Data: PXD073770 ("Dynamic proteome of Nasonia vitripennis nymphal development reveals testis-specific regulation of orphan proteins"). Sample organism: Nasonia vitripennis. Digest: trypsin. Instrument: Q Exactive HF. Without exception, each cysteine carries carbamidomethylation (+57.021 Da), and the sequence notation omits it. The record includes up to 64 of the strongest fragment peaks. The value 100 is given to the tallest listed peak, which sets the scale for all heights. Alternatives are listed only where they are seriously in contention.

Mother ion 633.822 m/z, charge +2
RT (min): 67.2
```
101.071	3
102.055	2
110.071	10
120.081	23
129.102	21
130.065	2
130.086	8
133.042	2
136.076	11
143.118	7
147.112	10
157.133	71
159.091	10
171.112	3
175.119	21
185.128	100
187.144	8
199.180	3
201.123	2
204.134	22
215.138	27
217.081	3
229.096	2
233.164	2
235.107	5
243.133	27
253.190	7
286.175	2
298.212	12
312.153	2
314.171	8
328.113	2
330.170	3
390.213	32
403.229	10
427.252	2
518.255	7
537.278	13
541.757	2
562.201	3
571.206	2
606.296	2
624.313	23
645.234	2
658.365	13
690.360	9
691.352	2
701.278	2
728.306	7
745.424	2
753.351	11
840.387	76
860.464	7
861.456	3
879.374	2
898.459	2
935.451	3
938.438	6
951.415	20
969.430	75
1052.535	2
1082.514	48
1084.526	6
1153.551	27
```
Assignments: y1 +K = 147.11 | y2 +G = 204.13 | y3 +W = 390.21 | y4 +F = 537.28 | y5 +S = 624.31 | y6 +E = 753.35 | y7 +S = 840.39 | y8 +E = 969.43 | y9 +I = 1082.51 | y9++ = 541.76 | y10 +A = 1153.55 | b2 +IA = 185.13 | b3 +I = 298.21 | b4 +E = 427.25 | y1-H2O = 129.10 | y1-NH3 = 130.09 | y5-H2O = 606.30 | y8-H2O = 951.42 | a2 = 157.13 | internal IE-CO = 215.14 | internal ES = 217.08 | internal SF = 235.11 | internal IE = 243.13 | internal AIE = 314.17 | E immonium = 102.06 | F immonium = 120.08 | W immonium = 159.09
Likeliest peptide: IAIESESFWGK (0.99)
Mods: none; Chemical formula: C59H87N13O18; Calculated monoisotopic mass: 1265.6292 Da; Cleavages seen: 10 of 10; Protein's organism: Nasonia vitripennis; Observed mass: 1265.629 Da